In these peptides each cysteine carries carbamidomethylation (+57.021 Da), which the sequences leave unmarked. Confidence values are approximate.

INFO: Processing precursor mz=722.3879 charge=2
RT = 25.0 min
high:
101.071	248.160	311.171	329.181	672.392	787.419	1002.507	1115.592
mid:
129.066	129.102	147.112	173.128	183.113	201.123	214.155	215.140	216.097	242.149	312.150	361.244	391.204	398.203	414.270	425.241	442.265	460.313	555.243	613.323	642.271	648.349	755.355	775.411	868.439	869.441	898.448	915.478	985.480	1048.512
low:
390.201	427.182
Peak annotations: 147.112 y1; 248.160 y2; 361.244 y3; 460.313 y4; 672.392 y6; 787.419 y7; 915.478 y8; 1002.507 y9; 1115.592 y10; 201.123 b2; 329.181 b3; 442.265 b4; 869.441 b8; 129.102 y1-H2O; 898.448 y8-NH3; 985.480 y9-NH3; 613.323 y11-H2O 2+; 183.113 b2-H2O; 311.171 b3-H2O; 425.241 b4-NH3; 755.355 b7-NH3; 173.128 a2; 414.270 a4; 214.155 internal QL-CO; 215.140 internal IT; 216.097 internal SQ; 242.149 internal QL; 427.182 internal DPDV; 101.071 immonium Q
What it could be: {"LSQLSQDPDVITK": "99%"}
Monoisotopic mass: 1442.7617 Da | Error: -0.3 ppm | Matched intensity: 91% | Backbone bonds with an ion: 11 of 12 | Species: Nezara viridula | Order not fixed by the main ion series: L1-S2

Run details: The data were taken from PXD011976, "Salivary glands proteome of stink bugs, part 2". The origin of the sample is Nezara viridula. Recorded for this sample: material: salivary glands; sex and stage: mature female; extract: soluble protein extract, trypsin digest. Cleavage enzyme: trypsin. Measurements were performed with Q Exactive Plus as the instrument.